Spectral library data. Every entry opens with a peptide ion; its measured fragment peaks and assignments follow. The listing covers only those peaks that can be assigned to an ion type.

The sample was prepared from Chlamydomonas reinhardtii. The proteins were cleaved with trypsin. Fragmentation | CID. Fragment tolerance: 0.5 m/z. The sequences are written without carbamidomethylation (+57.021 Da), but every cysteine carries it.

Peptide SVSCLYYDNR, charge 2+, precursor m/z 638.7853
289.30	14	y2
404.30	20	y3
416.29	9	b4-H2O
434.29	4	b4
502.50	10	y7++
529.34	20	b5-H2O
530.38	5	b5-H2O iso1
545.98	100	y8++
547.28	16	b5
548.20	4	b5 iso1
567.31	69	y4
568.30	17	y4 iso1
629.59	54	prec-H2O++
692.33	19	b6-H2O
693.29	5	b6-H2O iso1
710.34	13	b6
711.37	6	b6 iso1
730.33	90	y5
731.32	27	y5 iso1
843.40	38	y6
844.39	14	y6 iso1
855.41	9	b7-H2O
856.39	5	b7-H2O iso1
873.40	9	b7
988.44	13	b8
989.45	7	b8 iso1
1003.46	13	y7
1004.42	6	y7 iso1
1073.46	4	y8-NH3
1090.50	50	y8
1091.44	27	y8 iso1
1102.51	4	b9
Estimated probability: 0.99

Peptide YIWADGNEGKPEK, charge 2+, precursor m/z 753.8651
249.30	9	a2
277.23	4	b2
356.19	3	y3-NH3
373.34	29	y3
374.28	4	y3 iso1
463.33	7	b3
487.36	3	y9++
522.88	2	y10++
534.40	8	b4
535.41	2	b4 iso1
558.43	10	y5
559.42	2	y5 iso1
616.07	100	y11++
649.38	8	b5
650.43	3	b5 iso1
669.43	1	y6-H2O
672.54	11	y12++
687.44	3	y6
801.48	3	y7
840.44	2	y8-H2O
841.43	3	y8-NH3
858.51	45	y8
859.47	14	y8 iso1
932.46	3	b8-NH3
949.47	6	b8
950.57	3	b8 iso1
955.51	3	y9-H2O
956.53	3	y9-NH3
973.52	36	y9
974.47	11	y9 iso1
989.40	2	b9-NH3
1006.43	2	b9
1026.49	3	y10-H2O
1044.56	37	y10
1045.53	14	y10 iso1
1116.55	2	b10-H2O
1117.52	3	b10-NH3
1134.53	12	b10
1135.54	7	b10 iso1
1212.62	3	y11-H2O
1230.63	40	y11
1360.67	4	b12
1361.62	3	b12 iso1
Estimated probability: 0.99